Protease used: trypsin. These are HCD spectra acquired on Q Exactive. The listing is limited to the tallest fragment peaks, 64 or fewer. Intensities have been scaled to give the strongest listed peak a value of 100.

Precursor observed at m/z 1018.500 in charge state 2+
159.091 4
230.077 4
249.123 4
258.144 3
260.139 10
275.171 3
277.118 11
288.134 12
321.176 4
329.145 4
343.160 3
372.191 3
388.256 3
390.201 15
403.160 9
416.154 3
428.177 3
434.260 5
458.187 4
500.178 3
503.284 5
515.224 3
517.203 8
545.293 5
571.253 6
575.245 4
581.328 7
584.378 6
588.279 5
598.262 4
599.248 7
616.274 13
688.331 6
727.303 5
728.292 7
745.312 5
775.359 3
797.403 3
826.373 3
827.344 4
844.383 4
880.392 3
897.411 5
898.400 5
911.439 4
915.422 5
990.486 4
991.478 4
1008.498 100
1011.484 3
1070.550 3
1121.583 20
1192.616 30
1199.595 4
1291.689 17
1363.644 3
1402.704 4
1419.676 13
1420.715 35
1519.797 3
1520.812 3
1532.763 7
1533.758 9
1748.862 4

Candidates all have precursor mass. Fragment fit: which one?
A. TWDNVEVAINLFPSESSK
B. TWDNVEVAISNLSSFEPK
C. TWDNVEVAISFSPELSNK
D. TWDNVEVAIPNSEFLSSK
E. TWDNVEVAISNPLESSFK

D - TWDNVEVAIPNSEFLSSK. Matches (b and y ions) = 16 for A, 14 for B, 14 for C, 18 for D and 14 for E.

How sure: secure
Fragment ions: imm(W) 159.091; DN internal 230.077; EF-CO internal 249.123; a2 260.139; EF internal 277.118; b2 288.134; y3 321.176; DNV internal 329.145; NVE internal 343.160; EFL-H2O internal 372.191; EFL internal 390.201; b3 403.160; WDN internal 416.154; PNSE internal 428.177; y4 434.260; DNVE internal 458.187; b4-NH3 500.178; WDNV internal 515.224; b4 517.203; PNSEF internal 575.245; y5 581.328; a5 588.279; b5-H2O 598.262; b5-NH3 599.248; b5 616.274; PNSEFL internal 688.331; b6-H2O 727.303; b6-NH3 728.292; b6 745.312; y7 797.403; b7-H2O 826.373; b7 844.383; b8-H2O 897.411; b8-NH3 898.400; y8 911.439; b8 915.422; y9-H2O 990.486; y9-NH3 991.478; y9 1008.498; b9-NH3 1011.484; y10 1121.583; y11 1192.616; y12 1291.689; y14 1519.797; y14 13C 1520.812; y16 1748.862